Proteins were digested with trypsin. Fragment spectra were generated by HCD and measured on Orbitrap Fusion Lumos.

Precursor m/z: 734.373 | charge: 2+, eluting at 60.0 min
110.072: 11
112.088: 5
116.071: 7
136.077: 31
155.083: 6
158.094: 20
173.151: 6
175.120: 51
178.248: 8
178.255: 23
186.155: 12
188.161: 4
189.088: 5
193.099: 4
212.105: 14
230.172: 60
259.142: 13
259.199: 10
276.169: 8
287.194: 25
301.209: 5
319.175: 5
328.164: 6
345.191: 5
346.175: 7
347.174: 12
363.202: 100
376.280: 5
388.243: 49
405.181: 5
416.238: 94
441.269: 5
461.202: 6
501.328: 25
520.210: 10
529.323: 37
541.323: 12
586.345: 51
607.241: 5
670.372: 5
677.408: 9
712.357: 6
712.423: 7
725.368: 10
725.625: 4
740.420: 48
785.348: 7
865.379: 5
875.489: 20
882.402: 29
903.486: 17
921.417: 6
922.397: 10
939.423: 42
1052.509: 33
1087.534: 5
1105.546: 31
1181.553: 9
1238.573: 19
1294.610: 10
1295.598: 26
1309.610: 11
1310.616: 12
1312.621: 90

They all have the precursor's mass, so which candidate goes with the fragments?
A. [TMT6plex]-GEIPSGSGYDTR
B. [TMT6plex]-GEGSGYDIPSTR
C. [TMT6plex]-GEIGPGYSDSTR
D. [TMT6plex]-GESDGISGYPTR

C, peptide [TMT6plex]-GEIGPGYSDSTR. The number of matched b and y ions is 8 for A, 8 for B, 15 for C and 6 for D.

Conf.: 0.99
Fragment matches: Imm-R-17 at 112.088; Imm-Y at 136.077; internal GP at 155.083; y1-17 at 158.094; y1 at 175.120; internal ST at 189.088; internal GPG at 212.105; whole tag at 230.172; y2-17 at 259.142; a1 at 259.199; y2 at 276.169; b1 at 287.194; y3-18 at 345.191; y3-17 at 346.175; y3 at 363.202; a2 at 388.243; internal PGYS at 405.181; b2 at 416.238; y4-17 at 461.202; a3 at 501.328; internal PGYSD at 520.210; b3 at 529.323; b4 at 586.345; internal PGYSDS at 607.241; a6 at 712.423; prec-18(2+) at 725.368; b6 at 740.420; y7 at 785.348; y8-17 at 865.379; a7 at 875.489; y8 at 882.402; b7 at 903.486; y9-18 at 921.417; y9-17 at 922.397; y9 at 939.423; y10 at 1052.509; b9-18 at 1087.534; b9 at 1105.546; y11 at 1181.553